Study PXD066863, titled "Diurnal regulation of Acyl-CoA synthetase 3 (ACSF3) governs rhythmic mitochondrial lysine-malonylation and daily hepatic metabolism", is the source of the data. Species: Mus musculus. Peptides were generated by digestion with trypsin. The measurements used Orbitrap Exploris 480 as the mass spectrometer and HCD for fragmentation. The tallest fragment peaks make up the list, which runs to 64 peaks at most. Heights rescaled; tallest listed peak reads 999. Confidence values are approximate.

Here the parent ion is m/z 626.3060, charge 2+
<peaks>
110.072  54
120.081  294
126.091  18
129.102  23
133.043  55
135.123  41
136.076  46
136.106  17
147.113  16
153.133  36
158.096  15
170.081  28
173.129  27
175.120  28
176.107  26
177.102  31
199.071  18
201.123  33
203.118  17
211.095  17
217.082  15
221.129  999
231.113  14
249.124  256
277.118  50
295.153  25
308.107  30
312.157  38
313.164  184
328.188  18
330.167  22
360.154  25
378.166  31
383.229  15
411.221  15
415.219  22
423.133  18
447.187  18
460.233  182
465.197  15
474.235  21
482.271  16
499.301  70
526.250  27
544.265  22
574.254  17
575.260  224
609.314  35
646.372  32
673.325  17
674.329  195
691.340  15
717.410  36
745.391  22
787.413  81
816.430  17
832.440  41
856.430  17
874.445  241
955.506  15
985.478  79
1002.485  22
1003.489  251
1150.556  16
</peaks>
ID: TFESLVDFC(+57.02)K(+6.02)
Assignment confidence: 0.99
Formula: C50[13C]6H84N12O18S | Bond coverage: 9 of 9 | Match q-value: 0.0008 | Neutral mass: 1250.597 Da
Marked peaks:
ion	m/z
imm. F	120.081
imm. C(cam)	133.043
y1-H2O	135.123
y1-NH3	136.106
y1	153.133
int. SL-CO	173.129
int. ES-H2O	199.071
int. SL	201.123
int. ES	217.082
a2	221.129
b2-H2O	231.113
b2	249.124
int. FE	277.118
y2-H2O	295.153
int. FC(+57.02)	308.107
int. ESL-H2O	312.157
y2	313.164
int. LVD	328.188
int. ESL	330.167
b3-H2O	360.154
b3	378.166
int. SLVD	415.219
int. DFC(+57.02)	423.133
b4-H2O	447.187
y3	460.233
b4	465.197
y4	575.260
y5	674.329
y6	787.413
y7-H2O	856.430
y7	874.445
y8-H2O	985.478
y8	1003.489
y9	1150.556